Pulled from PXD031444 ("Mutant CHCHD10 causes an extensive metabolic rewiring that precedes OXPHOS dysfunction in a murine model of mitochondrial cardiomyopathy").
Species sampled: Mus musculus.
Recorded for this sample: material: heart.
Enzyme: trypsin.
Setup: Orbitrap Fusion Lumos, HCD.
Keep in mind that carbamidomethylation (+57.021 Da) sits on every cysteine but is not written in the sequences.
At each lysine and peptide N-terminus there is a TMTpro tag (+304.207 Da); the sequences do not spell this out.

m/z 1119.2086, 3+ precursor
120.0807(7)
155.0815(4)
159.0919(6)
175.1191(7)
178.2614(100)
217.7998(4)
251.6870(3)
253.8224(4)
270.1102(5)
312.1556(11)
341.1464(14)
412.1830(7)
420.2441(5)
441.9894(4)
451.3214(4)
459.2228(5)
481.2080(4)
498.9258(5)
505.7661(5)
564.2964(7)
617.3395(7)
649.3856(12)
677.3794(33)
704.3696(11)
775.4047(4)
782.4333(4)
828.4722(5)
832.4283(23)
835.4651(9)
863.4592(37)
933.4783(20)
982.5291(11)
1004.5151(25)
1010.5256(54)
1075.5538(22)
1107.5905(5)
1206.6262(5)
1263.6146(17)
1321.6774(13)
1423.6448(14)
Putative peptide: DSGLWFPVDPGADASLCGMAATGASGTNAVR
Estimated confidence: confident
Chemical formula: C137[13C]7H224N38[15N]2O48S2 | Monoisotopic mass: 3354.5934 Da | Intensity explained: 73% | Bond coverage: 17 of 30 | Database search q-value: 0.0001 | From protein: Probable D-lactate dehydrogenase, mitochondrial (Ldhd, Q7TNG8) | Measured neutral mass: 3354.604 Da | Stretches of unproven order: S2-G3, V8-D9, P10-L16, G18-M19, G26-V30
Assigned peaks: y1 (175.1191) | y6 (617.3395) | y7 (704.3696) | y8 (775.4047) | y9 (832.4283) | y10 (933.4783) | y11 (1004.5151) | y12 (1075.5538) | y14 (1263.6146) | y15 (1423.6448) | b1 (420.2441) | b3 (564.2964) | b4 (677.3794) | b5 (863.4592) | b6 (1010.5256) | b7 (1107.5905) | b9 (1321.6774) | a4 (649.3856) | a5 (835.4651) | a6 (982.5291) | int PG (155.0815) | int DPG (270.1102) | int PVD (312.1556) | int DPGA (341.1464) | int PGADA (412.1830) | int FPVD (459.2228) | imm F (120.0807) | imm W (159.0919)